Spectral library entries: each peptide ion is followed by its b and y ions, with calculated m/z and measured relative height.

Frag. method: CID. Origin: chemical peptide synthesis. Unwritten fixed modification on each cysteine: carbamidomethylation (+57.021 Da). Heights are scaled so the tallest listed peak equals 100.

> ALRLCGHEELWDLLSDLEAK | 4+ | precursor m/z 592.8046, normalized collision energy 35
797.396; 100 b13++
740.854; 64 b12++
741.369; 64 b19+++
662.336; 56 y6+
775.420; 32 y7+
575.304; 16 y5+
853.938; 11 b14++
388.213; 11 y7++
566.618; 9 y14+++
717.690; 5 b18+++
331.671; 4 y6++
683.340; 4 b11++
460.277; 4 y4+
674.675; 3 b17+++
444.755; 3 y8++
954.967; 3 b16++
218.150; 2 y2+
676.663; 2 y17+++
636.981; 2 b16+++
502.269; 2 y9++
888.504; 2 y8+
347.193; 1 y3+
766.391; 1 y19+++
728.697; 1 y18+++
716.372; 1 y12++
780.893; 1 y13++
469.237; 1 b8++
671.366; 1 b6+
404.716; 1 b7++
1003.531; 1 y9+
651.851; 1 y11++
808.425; 1 b7+
614.344; 1 b5+
897.454; 1 b15++
454.314; 1 b4+
638.968; 1 y16+++
341.230; 1 b3+
1014.491; 1 y17++
288.155; 1 y5++
1011.509; 1 b17++
937.467; 1 b8+
185.128; 1 b2+
356.175; 1 b9+++
849.423; 1 y14++
270.146; 1 b7+++
336.187; 1 b6++
1179.594; 1 b10+
171.118; 1 b3++
1076.031; 1 b18++
1066.510; 1 b9+
174.100; 1 y3++
595.309; 1 y10++
1111.549; 1 b19++

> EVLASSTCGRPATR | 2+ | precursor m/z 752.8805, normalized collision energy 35
688.351; 100 b7+
688.359; 100 y13++
444.257; 98 y4+
1061.504; 69 b10+
1330.642; 27 b13+
638.825; 22 y12++
582.283; 17 y11++
546.764; 13 y10++
342.202; 8 b3+
229.118; 7 b2+
657.379; 7 y6+
918.457; 6 y8+
459.732; 6 y8++
1092.521; 5 y10+
503.248; 5 y9++
1005.489; 5 y9+
1229.594; 5 b12+
817.410; 4 y7+
409.208; 4 y7++
587.304; 4 b6+
500.271; 4 b5+
1163.559; 3 y11+
600.358; 3 y5+
413.239; 3 b4+
615.301; 3 b12++
276.167; 2 y2+
347.204; 2 y3+
848.382; 1 b8+
531.256; 1 b10++
1276.643; 1 y12+
1158.557; 1 b11+
905.403; 1 b9+

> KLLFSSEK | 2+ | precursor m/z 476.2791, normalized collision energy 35
823.456; 100 y7+
710.372; 98 y6+
597.288; 28 y5+
805.445; 16 b7+
450.219; 11 y4+
355.270; 6 b3+
242.186; 6 b2+
502.339; 5 b4+
147.113; 3 y1+
363.187; 2 y3+
589.371; 2 b5+
676.403; 1 b6+
276.155; 1 y2+
295.189; 1 b5++
412.232; 1 y7++
403.226; 1 b7++

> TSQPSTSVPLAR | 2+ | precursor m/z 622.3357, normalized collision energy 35
927.526; 100 y9+
456.293; 35 y4+
528.296; 24 y10++
788.378; 13 b8+
642.393; 9 y6+
464.267; 9 y9++
317.146; 5 b3+
555.361; 4 y5+
743.441; 3 y7+
602.278; 3 b6+
830.473; 3 y8+
689.310; 2 b7+
1069.552; 2 b11+
501.230; 1 b5+
571.812; 1 y11++
1055.584; 1 y10+
414.198; 1 b4+
998.515; 1 b10+
246.156; 1 y2+
359.240; 1 y3+
189.087; 1 b2+
415.740; 1 y8++
885.431; 1 b9+
372.224; 1 y7++
175.119; 1 y1+
321.700; 1 y6++

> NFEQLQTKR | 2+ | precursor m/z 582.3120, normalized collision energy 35
902.505; 100 y7+
773.463; 96 y6+
645.404; 66 y5+
532.320; 65 y4+
404.262; 46 y3+
525.291; 39 y8++
391.161; 39 b3+
262.119; 35 b2+
451.756; 35 y7++
519.220; 20 b4+
632.304; 19 b5+
175.119; 14 y1+
303.214; 13 y2+
387.235; 13 y6++
861.410; 10 b7+
760.362; 6 b6+
989.505; 3 b8+
495.256; 3 b8++
323.206; 2 y5++
1049.574; 2 y8+

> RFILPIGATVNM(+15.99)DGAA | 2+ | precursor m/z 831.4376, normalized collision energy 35
530.345; 100 b4+
1132.530; 96 y12+
786.914; 83 b15++
1068.656; 57 b10+
740.482; 52 b6+
868.540; 47 b8+
594.219; 34 y6+
922.393; 31 y10+
794.335; 27 y8+
1245.614; 26 y13+
751.395; 23 b14++
969.588; 20 b9+
417.261; 18 b3+
1182.699; 14 b11+
1329.735; 14 b12+
722.884; 11 b13++
693.287; 11 y7+
797.503; 9 b7+
480.176; 8 y5+
665.371; 7 b12++
627.398; 4 b5+
333.140; 4 y4+
865.372; 4 y9+
304.177; 2 b2+
1035.478; 2 y11+
1358.698; 1 y14+
1444.762; 1 b13+
485.298; 1 b9++
591.853; 1 b11++
1501.783; 1 b14+
1505.767; 1 y15+

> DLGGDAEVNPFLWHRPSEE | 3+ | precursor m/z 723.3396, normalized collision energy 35
970.450; 100 y17++
855.915; 21 y14++
755.875; 17 y12++
941.940; 14 y16++
820.397; 14 y13++
913.429; 10 y15++
706.341; 8 y11++
757.336; 6 b8+
658.268; 4 b7+
649.320; 4 y10++
229.118; 3 b2+
458.188; 3 b5+
1010.979; 2 b18++
529.225; 2 b6+
854.416; 1 b15++
343.161; 1 b4+
617.289; 1 y5+
286.140; 1 b3+
940.427; 1 y7+
461.188; 1 y4+
527.259; 1 y8++
776.365; 1 b14++
754.348; 1 y6+
968.432; 1 b10+
871.379; 1 b9+
946.458; 1 b17++
470.717; 1 y7++
600.793; 1 y9++
1200.580; 1 y9+
1053.511; 1 y8+
1297.632; 1 y10+
364.135; 1 y3+
1228.584; 1 b12+
1115.500; 1 b11+
277.103; 1 y2+
1411.675; 1 y11+
309.148; 1 y5++
1551.723; 1 b14+

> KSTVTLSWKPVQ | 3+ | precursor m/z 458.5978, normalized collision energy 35
614.358; 100 b11++
657.372; 20 y5+
147.076; 10 y1+
564.824; 8 b10++
359.211; 7 b7++
630.382; 6 b6+
329.190; 3 y5++
517.298; 3 b5+
372.706; 3 y6++
315.695; 2 b6++
623.346; 2 y11++
416.250; 2 b4+
717.414; 2 b7+
471.293; 1 y4+
429.248; 1 y7++
529.306; 1 y9++
516.298; 1 b9++
744.404; 1 y6+
259.153; 1 b5++
159.095; 1 b3++
343.198; 1 y3+
246.145; 1 y2+
216.134; 1 b2+
479.771; 1 y8++
452.250; 1 b8++
903.493; 1 b8+
579.830; 1 y10++
317.182; 1 b3+
1031.588; 1 b9+
857.488; 1 y7+
236.150; 1 y4++
1128.641; 1 b10+